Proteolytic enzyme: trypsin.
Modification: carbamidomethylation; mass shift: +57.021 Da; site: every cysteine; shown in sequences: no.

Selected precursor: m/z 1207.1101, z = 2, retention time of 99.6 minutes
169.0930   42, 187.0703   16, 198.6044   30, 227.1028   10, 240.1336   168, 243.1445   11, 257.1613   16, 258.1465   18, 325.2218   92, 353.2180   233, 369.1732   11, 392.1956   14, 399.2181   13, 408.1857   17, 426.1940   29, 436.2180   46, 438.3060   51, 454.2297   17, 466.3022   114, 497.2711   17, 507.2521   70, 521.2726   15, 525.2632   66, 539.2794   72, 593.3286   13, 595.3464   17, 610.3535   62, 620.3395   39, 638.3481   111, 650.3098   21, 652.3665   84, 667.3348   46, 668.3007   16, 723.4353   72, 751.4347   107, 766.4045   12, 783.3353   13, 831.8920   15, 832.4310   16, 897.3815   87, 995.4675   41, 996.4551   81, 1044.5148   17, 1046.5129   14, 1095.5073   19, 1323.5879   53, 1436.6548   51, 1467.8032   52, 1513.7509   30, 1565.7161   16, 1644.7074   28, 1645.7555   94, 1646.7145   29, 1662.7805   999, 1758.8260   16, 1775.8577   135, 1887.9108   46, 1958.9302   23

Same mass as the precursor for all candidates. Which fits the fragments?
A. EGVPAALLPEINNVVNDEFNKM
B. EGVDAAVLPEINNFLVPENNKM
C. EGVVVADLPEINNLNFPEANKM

Option A. Matching the b and y ions to the spectrum gives 16 for A, 2 for B and 2 for C.

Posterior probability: 99%
Fragment annotation:
187.0703  b2
227.1028  int(PE)
240.1336  int(PAA)
243.1445  int(NK)
258.1465  a3
353.2180  int(PAAL)
392.1956  y3
436.2180  b5-H2O
454.2297  b5
466.3022  int(PAALL)
497.2711  a6
507.2521  b6-H2O
525.2632  b6
610.3535  a7
620.3395  b7-H2O
638.3481  b7
667.3348  int(PEINNV)
668.3007  y5
723.4353  a8
751.4347  b8
783.3353  y6
831.8920  y14++
897.3815  y7
996.4551  y8
1095.5073  y9
1323.5879  y11
1565.7161  y13
1645.7555  y14-NH3
1662.7805  y14
1758.8260  y15-NH3
1775.8577  y15